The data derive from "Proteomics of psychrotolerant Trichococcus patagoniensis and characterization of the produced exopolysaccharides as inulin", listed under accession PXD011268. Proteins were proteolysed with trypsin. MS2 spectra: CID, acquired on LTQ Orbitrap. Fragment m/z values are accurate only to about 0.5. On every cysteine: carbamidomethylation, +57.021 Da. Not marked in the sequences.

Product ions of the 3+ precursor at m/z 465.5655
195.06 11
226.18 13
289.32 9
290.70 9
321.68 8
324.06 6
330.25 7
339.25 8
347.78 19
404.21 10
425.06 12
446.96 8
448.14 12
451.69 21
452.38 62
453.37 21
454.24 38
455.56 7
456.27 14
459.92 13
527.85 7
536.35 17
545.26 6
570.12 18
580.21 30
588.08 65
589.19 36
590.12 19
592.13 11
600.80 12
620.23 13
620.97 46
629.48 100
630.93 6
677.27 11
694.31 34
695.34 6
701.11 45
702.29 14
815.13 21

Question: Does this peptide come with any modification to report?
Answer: No, nothing to report.

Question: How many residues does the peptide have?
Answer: A total of 11 residues.

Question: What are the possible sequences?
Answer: HGETYLNKYNR
Probability: 99%

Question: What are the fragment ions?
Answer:
195.06	b2
290.70	y4++
324.06	b3
347.78	y5++
404.21	y6++
425.06	b4
452.38	y3
453.37	y3 iso1
536.35	y8++
570.12	b5-H2O
580.21	y4
588.08	b5
600.80	y9++
620.23	y10-H2O++
629.48	y10++
677.27	y5-NH3
694.31	y5
695.34	y5 iso1
701.11	b6
702.29	b6 iso1
815.13	b7

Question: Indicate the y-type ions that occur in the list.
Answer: y3, y4, y5, y6, y8, y9 and y10.